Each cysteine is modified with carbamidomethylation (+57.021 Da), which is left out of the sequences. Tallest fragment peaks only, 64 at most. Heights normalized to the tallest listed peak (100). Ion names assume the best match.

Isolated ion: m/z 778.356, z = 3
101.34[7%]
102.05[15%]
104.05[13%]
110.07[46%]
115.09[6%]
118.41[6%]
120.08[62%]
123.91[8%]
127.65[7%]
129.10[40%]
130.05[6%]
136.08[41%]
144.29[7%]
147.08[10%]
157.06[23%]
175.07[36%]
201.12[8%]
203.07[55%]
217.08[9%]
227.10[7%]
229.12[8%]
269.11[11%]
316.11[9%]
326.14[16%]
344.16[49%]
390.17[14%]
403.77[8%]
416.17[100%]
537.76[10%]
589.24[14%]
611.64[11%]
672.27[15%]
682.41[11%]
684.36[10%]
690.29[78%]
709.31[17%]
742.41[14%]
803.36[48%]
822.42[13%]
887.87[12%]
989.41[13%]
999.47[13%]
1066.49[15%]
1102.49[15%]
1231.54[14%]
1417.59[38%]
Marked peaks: 344.16 is y3, 589.24 is y5, 690.29 is y6, 803.36 is y7, 203.07 is b2, 989.41 is b9, 1102.49 is b10, 1231.54 is b11, 1417.59 is b13, 709.31 is b13 2+, 326.14 is y3-H2O, 672.27 is y6-H2O, 175.07 is a2, 201.12 is internal-DL-CO, 217.08 is internal-SE, 229.12 is internal-DL, 269.11 is internal-MH, 316.11 is internal-EAD, 102.05 is imm E, 104.05 is imm M, 110.07 is imm H
Sequence: SDSEEDVRALEADLLTNMHTS
Confidence: 90%
Mods: none
Formula: C94H153N27O40S
Theoretical neutral mass: 2332.0489 Da
Bonds covered: 9 of 20
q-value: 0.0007
From protein: Neurotensin/neuromedin N (Nts, Q9D3P9)
Protein positions: 23-43
Species: Mus musculus
Measured neutral mass: 2332.046 Da
Order taken from the database: S1-D2, S3-A9, A12-D13, N17-M18, H19-S21

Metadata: The biological source of the sample is Mus musculus. Protease treatment was omitted before the peptides were measured. Which instrument? Q Exactive.